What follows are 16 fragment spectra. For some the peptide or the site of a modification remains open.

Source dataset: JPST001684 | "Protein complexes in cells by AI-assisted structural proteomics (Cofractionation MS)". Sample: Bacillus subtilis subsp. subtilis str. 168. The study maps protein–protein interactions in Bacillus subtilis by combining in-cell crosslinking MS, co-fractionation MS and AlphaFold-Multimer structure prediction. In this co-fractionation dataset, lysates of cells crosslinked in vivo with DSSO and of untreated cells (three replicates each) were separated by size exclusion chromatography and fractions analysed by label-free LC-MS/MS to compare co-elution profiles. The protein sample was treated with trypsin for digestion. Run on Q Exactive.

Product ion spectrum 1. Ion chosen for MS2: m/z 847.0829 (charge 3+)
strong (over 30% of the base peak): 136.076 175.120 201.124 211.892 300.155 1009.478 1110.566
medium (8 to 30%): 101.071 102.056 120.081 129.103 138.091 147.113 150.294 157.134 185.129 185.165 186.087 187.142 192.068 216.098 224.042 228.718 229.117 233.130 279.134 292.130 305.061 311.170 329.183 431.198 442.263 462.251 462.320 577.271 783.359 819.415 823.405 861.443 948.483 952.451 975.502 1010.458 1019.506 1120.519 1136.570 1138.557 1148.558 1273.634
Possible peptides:
1. DIPRGEDITLYQQGEFVDLC[+71.0371]R at M+1	0.90
Precursor neutral mass: 2538.227 Da (M+1 peak)
Fragment matches: 175.120 [y1] | 462.251 [y3] | 577.271 [y4] | 823.405 [y6] | 952.451 [y7] | 1009.478 [y8] | 229.117 [b2] | 783.359 [b7] | 1110.566 [b10] | 1273.634 [b11] | 1120.519 [y9-NH3] | 233.130 [b4-NH3++] | 201.124 [a2] | 186.087 [internal-QG] | 292.130 [internal-YQ] | 101.071 [imm(Q)] | 102.056 [imm(E)] | 120.081 [imm(F)] | 136.076 [imm(Y)]

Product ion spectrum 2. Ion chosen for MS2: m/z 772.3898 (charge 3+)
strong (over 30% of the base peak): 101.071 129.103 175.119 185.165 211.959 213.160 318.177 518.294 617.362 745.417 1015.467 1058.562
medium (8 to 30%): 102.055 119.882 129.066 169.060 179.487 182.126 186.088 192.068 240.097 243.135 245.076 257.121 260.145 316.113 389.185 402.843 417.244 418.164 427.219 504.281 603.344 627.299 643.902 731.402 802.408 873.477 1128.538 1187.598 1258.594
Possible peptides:
1. MKEPTLDEALEGQQQVTVE[Methyl]R	0.90
Calculated mass: 2314.1475 Da; Mass error: +0.0 ppm; Precursor neutral mass: 2314.148 Da
Fragment matches: 175.119 [y1] | 318.177 [y2] | 417.244 [y3] | 518.294 [y4] | 617.362 [y5] | 745.417 [y6] | 873.477 [y7] | 1058.562 [y9] | 1187.598 [y10] | 260.145 [b2] | 389.185 [b3] | 1015.467 [b9] | 186.088 [b3-H2O++] | 243.135 [internal-LE] | 245.076 [internal-DE] | 316.113 [internal-DEA] | 427.219 [internal-PTLD] | 627.299 [internal-PTLDEA] | 101.071 [imm(Q)] | 102.055 [imm(E)]

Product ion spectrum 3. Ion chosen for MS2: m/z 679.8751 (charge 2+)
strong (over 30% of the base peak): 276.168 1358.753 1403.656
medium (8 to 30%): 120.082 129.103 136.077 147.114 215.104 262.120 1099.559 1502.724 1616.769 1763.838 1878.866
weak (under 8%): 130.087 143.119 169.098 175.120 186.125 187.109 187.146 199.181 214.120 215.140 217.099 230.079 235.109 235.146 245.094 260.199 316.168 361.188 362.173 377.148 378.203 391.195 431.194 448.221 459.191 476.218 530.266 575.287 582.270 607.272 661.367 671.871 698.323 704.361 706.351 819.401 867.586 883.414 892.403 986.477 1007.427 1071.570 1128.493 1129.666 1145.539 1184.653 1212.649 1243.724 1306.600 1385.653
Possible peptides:
1. N[Deamidated]NFDLRPAGIIK	0.95
Calculated mass: 1357.7354 Da; Mass error: +0.2 ppm; Precursor neutral mass: 1357.736 Da
Fragment matches: 147.114 [y1] | 260.199 [y2] | 867.586 [y8] | 1243.724 [y11] | 230.079 [b2] | 377.148 [b3] | 986.477 [b9] | 1099.559 [b10] | 1212.649 [b11] | 129.103 [y1-H2O] | 130.087 [y1-NH3] | 1071.570 [a10] | 1184.653 [a11] | 1358.753 [p] | 120.082 [imm(F)]

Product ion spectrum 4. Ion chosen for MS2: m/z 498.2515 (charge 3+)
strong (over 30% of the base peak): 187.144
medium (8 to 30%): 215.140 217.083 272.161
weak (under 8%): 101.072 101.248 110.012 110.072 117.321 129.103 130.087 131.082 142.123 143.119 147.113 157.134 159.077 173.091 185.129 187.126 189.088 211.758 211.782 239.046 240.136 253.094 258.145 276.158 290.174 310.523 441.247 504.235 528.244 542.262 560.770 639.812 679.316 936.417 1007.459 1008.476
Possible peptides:
1. TLSAIAEQHHDE[Methyl]K	0.55
2. TLSAIAEQHHD[Methyl]EK	0.25
3. TLSAIAE[Methyl]QHHDEK	0.05
4. none of these	0.15
Positional isomers that this scan does not fully resolve.
Precursor neutral mass: 1491.733 Da
Fragment matches under the best match: 147.113 [y1] | 290.174 [y2] | 542.262 [y4] | 679.316 [y5] | 936.417 [y7] | 1007.459 [y8] | 504.235 [y8++] | 560.770 [y9++] | 639.812 [y11++] | 215.140 [b2] | 129.103 [y1-H2O] | 130.087 [y1-NH3] | 272.161 [y2-H2O] | 187.144 [a2] | 131.082 [internal-SA-CO] | 157.134 [internal-AI-CO] | 159.077 [internal-SA] | 185.129 [internal-AI] | 253.094 [internal-HD] | 101.072 [imm(Q)] | 110.072 [imm(H)]

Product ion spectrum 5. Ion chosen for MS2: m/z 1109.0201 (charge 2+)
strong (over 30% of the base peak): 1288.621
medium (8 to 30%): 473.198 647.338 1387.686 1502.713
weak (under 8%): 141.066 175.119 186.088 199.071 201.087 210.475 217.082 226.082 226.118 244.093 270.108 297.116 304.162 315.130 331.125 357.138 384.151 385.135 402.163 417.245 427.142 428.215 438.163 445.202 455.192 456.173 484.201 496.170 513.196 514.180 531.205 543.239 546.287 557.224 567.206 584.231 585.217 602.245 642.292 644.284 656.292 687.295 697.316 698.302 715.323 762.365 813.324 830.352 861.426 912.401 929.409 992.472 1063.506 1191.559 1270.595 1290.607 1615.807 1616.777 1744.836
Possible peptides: none found
Precursor neutral mass: 2216.026 Da

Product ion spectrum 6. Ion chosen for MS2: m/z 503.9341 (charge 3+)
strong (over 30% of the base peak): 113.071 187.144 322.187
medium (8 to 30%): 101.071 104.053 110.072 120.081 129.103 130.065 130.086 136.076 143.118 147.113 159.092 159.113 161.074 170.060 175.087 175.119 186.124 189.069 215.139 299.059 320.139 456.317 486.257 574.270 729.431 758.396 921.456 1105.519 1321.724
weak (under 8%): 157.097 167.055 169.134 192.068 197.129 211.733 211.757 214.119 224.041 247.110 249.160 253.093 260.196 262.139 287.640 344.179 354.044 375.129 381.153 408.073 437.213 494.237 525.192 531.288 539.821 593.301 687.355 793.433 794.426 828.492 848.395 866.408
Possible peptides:
1. GMGGEHLVSWPVIK	0.95
Calculated mass: 1508.7810 Da; Mass error: -0.3 ppm; Precursor neutral mass: 1508.780 Da
Fragment matches: 147.113 [y1] | 260.196 [y2] | 456.317 [y4] | 729.431 [y6] | 828.492 [y7] | 539.821 [y9++] | 1321.724 [y12] | 189.069 [b2] | 129.103 [y1-H2O] | 130.086 [y1-NH3] | 161.074 [a2] | 104.053 [imm(M)] | 110.072 [imm(H)] | 159.092 [imm(W)]

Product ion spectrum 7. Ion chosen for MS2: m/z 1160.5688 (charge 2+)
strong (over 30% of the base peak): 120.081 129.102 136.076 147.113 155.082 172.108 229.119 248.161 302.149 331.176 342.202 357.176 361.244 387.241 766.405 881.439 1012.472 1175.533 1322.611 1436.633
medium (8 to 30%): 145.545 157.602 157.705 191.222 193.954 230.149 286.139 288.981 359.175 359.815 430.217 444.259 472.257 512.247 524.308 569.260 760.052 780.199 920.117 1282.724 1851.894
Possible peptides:
1. LDIAGPGFINFYMN[Deamidated]NQYLTK	0.95
Calculated mass: 2319.1246 Da; Mass error: -0.7 ppm; Precursor neutral mass: 2319.123 Da
Fragment matches: 147.113 [y1] | 248.161 [y2] | 361.244 [y3] | 524.308 [y4] | 766.405 [y6] | 881.439 [y7] | 1012.472 [y8] | 1175.533 [y9] | 1322.611 [y10] | 1436.633 [y11] | 229.119 [b2] | 342.202 [b3] | 129.102 [y1-H2O] | 230.149 [y2-H2O] | 155.082 [internal-GP] | 302.149 [internal-PGF] | 357.176 [internal-DIAG] | 120.081 [imm(F)] | 136.076 [imm(Y)]

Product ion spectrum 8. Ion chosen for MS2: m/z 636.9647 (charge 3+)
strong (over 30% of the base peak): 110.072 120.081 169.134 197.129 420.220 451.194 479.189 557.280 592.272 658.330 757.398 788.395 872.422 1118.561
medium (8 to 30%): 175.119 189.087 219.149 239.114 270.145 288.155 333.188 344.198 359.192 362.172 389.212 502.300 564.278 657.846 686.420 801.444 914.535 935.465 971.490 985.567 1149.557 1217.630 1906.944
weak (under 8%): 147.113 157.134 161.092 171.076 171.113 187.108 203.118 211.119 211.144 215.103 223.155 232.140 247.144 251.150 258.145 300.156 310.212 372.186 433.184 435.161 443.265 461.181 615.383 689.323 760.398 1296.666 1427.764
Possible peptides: unknown
Precursor neutral mass: 1907.872 Da

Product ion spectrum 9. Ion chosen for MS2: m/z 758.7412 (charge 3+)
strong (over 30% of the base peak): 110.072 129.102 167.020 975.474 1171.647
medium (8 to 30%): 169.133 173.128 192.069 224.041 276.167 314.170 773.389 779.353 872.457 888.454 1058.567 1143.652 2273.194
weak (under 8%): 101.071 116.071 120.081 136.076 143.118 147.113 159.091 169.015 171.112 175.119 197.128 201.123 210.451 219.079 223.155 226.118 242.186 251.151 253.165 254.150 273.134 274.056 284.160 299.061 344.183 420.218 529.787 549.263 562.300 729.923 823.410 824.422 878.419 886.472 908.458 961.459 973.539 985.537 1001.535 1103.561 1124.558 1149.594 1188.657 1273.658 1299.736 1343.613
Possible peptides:
1. IRFPETSGIGIKPVSE[Methyl]EGTSR	0.85
2. none of these	0.15
Calculated mass: 2273.2016 Da; Mass error: +0.1 ppm; Precursor neutral mass: 2273.202 Da
Fragment matches: 175.119 [y1] | 420.218 [y4] | 549.263 [y5] | 779.353 [y7] | 878.419 [y8] | 975.474 [y9] | 1103.561 [y10] | 1273.658 [y12] | 888.454 [b8] | 1001.535 [b9] | 1058.567 [b10] | 529.787 [b10++] | 1171.647 [b11] | 1299.736 [b12] | 253.165 [b2-NH3] | 973.539 [a9] | 1143.652 [a11] | 284.160 [internal-PVS] | 120.081 [imm(F)]

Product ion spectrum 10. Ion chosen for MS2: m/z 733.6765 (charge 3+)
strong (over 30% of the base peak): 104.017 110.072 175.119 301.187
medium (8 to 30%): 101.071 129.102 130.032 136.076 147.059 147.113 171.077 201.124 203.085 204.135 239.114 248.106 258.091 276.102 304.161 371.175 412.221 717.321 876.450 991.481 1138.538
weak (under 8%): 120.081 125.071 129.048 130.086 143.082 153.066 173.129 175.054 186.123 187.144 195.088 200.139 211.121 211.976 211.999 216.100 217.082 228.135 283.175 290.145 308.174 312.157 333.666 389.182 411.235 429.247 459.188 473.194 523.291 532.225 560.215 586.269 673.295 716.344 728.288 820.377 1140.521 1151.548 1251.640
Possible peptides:
1. C[+71.0371]TISYDGHLFN[+0.9840]GYQVQPGK	0.90
Precursor neutral mass: 2198.008 Da
Fragment matches: 147.113 [y1] | 204.135 [y2] | 301.187 [y3] | 429.247 [y4] | 876.450 [y8] | 991.481 [y9] | 1138.538 [y10] | 1251.640 [y11] | 276.102 [b2] | 389.182 [b3] | 129.102 [y1-H2O] | 130.086 [y1-NH3] | 186.123 [y2-H2O] | 283.175 [y3-H2O] | 411.235 [y4-H2O] | 412.221 [y4-NH3] | 258.091 [b2-H2O] | 371.175 [b3-H2O] | 147.059 [a1] | 248.106 [a2] | 173.129 [internal-IS-CO] | 195.088 [internal-GH] | 200.139 [internal-QV-CO] | 201.124 [internal-IS] | 228.135 [internal-QV] | 308.174 [internal-GHL] | 101.071 [imm(Q)] | 110.072 [imm(H)] | 120.081 [imm(F)] | 136.076 [imm(Y)]

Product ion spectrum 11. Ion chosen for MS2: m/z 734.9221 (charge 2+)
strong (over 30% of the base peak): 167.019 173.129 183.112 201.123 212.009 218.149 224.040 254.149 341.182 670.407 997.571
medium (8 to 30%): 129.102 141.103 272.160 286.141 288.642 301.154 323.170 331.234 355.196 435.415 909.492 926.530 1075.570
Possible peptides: none found
Precursor neutral mass: 1467.830 Da

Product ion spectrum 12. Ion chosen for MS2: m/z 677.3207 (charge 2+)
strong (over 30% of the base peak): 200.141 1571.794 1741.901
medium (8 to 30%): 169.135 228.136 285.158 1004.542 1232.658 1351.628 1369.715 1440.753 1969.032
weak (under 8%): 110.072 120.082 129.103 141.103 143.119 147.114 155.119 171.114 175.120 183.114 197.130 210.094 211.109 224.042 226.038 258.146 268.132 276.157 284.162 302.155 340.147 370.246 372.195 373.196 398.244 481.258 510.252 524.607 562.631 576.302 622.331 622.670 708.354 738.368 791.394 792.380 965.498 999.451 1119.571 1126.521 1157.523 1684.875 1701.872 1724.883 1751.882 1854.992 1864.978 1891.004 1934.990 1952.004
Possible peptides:
1. PVSAGELTDYC[+71.0371]K	0.25
2. none of these	0.75
Precursor neutral mass: 1352.627 Da
Fragment matches: 147.114 [y1] | 999.451 [y8] | 1157.523 [y10] | 197.130 [b2] | 284.162 [b3] | 129.103 [y1-H2O] | 169.135 [a2]

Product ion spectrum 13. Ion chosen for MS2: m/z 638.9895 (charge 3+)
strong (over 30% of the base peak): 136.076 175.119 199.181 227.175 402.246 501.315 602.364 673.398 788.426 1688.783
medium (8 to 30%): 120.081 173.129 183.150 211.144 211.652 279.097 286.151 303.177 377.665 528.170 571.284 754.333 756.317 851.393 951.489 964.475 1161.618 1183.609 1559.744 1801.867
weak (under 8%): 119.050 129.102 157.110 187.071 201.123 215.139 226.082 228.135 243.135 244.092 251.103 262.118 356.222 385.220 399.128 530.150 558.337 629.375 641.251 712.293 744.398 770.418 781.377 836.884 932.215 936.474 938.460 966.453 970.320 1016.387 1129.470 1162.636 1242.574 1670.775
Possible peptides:
1. ILENFDPIYDATVVQR and a sodium ion in place of a proton (+21.982 Da), position not fixed by the fragments	0.90
Precursor neutral mass: 1913.947 Da
Fragment matches: 175.119 [y1] | 303.177 [y2] | 402.246 [y3] | 501.315 [y4] | 602.364 [y5] | 673.398 [y6] | 788.426 [y7] | 951.489 [y8] | 1161.618 [y10] | 1559.744 [y13] | 1688.783 [y14] | 1801.867 [y15] | 227.175 [b2] | 356.222 [b3] | 754.333 [b6] | 851.393 [b7] | 964.475 [b8] | 1242.574 [b10] | 157.110 [y1-H2O] | 286.151 [y2-NH3] | 385.220 [y3-NH3] | 770.418 [y7-H2O] | 1670.775 [y14-H2O] | 199.181 [a2] | 936.474 [a8] | 173.129 [internal-TV-CO] | 183.150 [internal-PI-CO] | 187.071 [internal-DA] | 201.123 [internal-TV] | 211.144 [internal-PI] | 215.139 [internal-LE-CO] | 226.082 [internal-EN-H2O] | 228.135 [internal-VQ] | 243.135 [internal-LE] | 244.092 [internal-EN] | 251.103 [internal-YD-CO] | 262.118 [internal-NF] | 279.097 [internal-YD] | 399.128 [internal-NFD[Cation:Na]] | 528.170 [internal-ENFD[Cation:Na]] | 120.081 [imm(F)] | 136.076 [imm(Y)]

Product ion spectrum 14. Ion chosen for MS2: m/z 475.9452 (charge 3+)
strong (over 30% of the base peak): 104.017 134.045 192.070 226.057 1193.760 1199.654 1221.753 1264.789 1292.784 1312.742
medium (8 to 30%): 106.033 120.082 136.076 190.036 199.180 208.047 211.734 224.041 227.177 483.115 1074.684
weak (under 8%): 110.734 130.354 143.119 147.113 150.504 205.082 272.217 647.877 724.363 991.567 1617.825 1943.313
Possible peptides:
1. LIDRPIRPLFAD	0.40
2. none of these	0.60
Precursor neutral mass: 1424.814 Da
Fragment matches: 134.045 [y1] | 205.082 [y2] | 1199.654 [y10] | 1312.742 [y11] | 227.177 [b2] | 1074.684 [b9] | 1221.753 [b10] | 1292.784 [b11] | 647.877 [y11-H2O++] | 199.180 [a2] | 1193.760 [a10] | 1264.789 [a11] | 120.082 [imm(F)]

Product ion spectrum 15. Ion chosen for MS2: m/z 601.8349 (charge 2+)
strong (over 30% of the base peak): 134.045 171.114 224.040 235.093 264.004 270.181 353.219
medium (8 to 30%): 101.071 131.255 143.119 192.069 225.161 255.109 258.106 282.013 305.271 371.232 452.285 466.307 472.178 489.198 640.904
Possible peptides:
1. IGVLTVLNGTTD	0.70
2. none of these	0.30
Precursor neutral mass: 1201.655 Da
Fragment matches: 134.045 [y1] | 235.093 [y2] | 171.114 [b2] | 270.181 [b3] | 489.198 [y5-H2O] | 466.307 [b5-H2O] | 143.119 [a2] | 371.232 [internal-GVLT]

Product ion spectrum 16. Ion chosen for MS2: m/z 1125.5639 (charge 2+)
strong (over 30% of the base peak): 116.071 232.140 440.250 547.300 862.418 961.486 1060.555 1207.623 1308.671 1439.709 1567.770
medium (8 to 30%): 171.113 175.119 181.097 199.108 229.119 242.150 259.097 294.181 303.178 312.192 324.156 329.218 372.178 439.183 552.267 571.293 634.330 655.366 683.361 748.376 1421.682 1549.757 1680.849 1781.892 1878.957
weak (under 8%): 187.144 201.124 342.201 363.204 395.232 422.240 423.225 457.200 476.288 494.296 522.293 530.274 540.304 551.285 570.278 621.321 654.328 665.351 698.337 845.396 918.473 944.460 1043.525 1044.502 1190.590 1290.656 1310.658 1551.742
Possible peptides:
1. IDE[Methyl]PTLQMTFVVNNSPFAGR	0.90
Calculated mass: 2249.1151 Da; Mass error: -0.8 ppm; Precursor neutral mass: 2249.113 Da
Fragment matches: 175.119 [y1] | 232.140 [y2] | 303.178 [y3] | 547.300 [y5] | 634.330 [y6] | 748.376 [y7] | 862.418 [y8] | 961.486 [y9] | 1060.555 [y10] | 1207.623 [y11] | 1308.671 [y12] | 1439.709 [y13] | 1567.770 [y14] | 1680.849 [y15] | 1781.892 [y16] | 1878.957 [y17] | 229.119 [b2] | 372.178 [b3] | 570.278 [b5] | 683.361 [b6] | 530.274 [y5-NH3] | 845.396 [y8-NH3] | 944.460 [y9-NH3] | 1290.656 [y12-H2O] | 1549.757 [y14-H2O] | 552.267 [b5-H2O] | 665.351 [b6-H2O] | 201.124 [a2] | 655.366 [a6] | 171.113 [internal-PT-CO] | 181.097 [internal-PT-H2O] | 199.108 [internal-PT] | 242.150 [internal-LQ] | 294.181 [internal-PTL-H2O] | 312.192 [internal-PTL] | 440.250 [internal-PTLQ] | 571.293 [internal-PTLQM]